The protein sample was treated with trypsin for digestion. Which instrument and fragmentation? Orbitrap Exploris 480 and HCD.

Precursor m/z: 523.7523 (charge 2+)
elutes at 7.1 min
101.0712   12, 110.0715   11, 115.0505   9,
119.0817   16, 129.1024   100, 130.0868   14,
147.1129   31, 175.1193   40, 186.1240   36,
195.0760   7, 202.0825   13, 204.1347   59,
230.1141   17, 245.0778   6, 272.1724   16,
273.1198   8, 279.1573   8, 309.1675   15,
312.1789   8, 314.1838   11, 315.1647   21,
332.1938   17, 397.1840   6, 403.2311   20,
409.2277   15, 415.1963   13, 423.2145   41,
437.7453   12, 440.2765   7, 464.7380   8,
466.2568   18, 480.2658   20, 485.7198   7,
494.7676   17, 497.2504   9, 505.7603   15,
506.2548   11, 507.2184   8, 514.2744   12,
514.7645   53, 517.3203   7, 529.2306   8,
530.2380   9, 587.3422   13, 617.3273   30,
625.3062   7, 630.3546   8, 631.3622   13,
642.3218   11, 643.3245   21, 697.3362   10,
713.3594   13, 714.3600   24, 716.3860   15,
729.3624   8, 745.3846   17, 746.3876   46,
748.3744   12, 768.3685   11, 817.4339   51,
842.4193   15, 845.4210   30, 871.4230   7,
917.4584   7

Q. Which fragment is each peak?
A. y1 (175.1193), y2 (272.1724), y3 (409.2277), y4 (480.2658), y5 (617.3273), y5 2+ (309.1675), y6 (748.3744), y7 (845.4210), y7 2+ (423.2145), b2 (202.0825), imm H (110.0715)

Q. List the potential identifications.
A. SNPMHAHPR
Estimated probability: 99%

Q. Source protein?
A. Tungsten-containing formylmethanofuran dehydrogenase 2 subunit B (fwdB, Q6LWL8, Methanococcus maripaludis), residues 153 to 161.

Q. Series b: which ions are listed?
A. b2.

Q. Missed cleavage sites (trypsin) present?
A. No site was missed.

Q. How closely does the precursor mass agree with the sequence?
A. Using the theoretical m/z of 523.7511, one obtains an error of +2.4 ppm.